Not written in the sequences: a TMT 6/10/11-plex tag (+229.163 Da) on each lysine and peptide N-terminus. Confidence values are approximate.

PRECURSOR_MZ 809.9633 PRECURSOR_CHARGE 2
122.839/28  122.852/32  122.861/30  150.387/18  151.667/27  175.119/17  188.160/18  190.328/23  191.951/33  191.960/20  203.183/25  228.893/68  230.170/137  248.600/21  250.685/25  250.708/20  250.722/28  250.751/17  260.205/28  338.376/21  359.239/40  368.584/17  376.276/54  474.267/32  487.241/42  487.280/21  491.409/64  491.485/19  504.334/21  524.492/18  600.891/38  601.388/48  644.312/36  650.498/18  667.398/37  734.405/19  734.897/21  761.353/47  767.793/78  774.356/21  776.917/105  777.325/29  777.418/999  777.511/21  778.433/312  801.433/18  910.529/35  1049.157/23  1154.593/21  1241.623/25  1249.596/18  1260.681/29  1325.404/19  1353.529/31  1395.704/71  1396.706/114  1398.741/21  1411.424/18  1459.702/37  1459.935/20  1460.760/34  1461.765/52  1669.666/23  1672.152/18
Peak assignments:
175.119: y_1
359.239: y_3
474.267: y_4
1260.681: b_7
801.433: precursor-NH3++
230.170: cleaved tag
Match: KNESLDDALR
Match probability: 0.90
PTMs: only the fixed ones | Chemical formula: C63[13C]8H121N17[15N]2O23 | Monoisotopic mass: 1617.9092 Da | Precursor error: +1.8 ppm | Protein: Small ribosomal subunit protein bS21 (rpsU, A0A0D6UC46) | Location: 8-17

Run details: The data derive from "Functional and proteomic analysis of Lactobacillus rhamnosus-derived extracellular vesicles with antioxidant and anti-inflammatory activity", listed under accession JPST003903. Biological source: Lacticaseibacillus rhamnosus. Vesicles lysed in 8 M urea, reduced with DTT, alkylated with iodoacetamide, trypsin digested, C18 desalted, TMT 6-plex labelled and pooled; nano-LC on PepMap C18 50 cm, 180 min gradient, Orbitrap Exploris 480. Conditions of this sample: strain: BS-Pro-8 (KCTC 15876BP); material: bacterial vesicles (extracellular vesicles and cell-derived vesicles, pooled); method: TMT 6-plex, nano-LC C18, Orbitrap Exploris 480; tmt channels: extracellular vesicles and cell-derived vesicles. Protease for the digest: trypsin. Spectra were acquired by HCD fragmentation.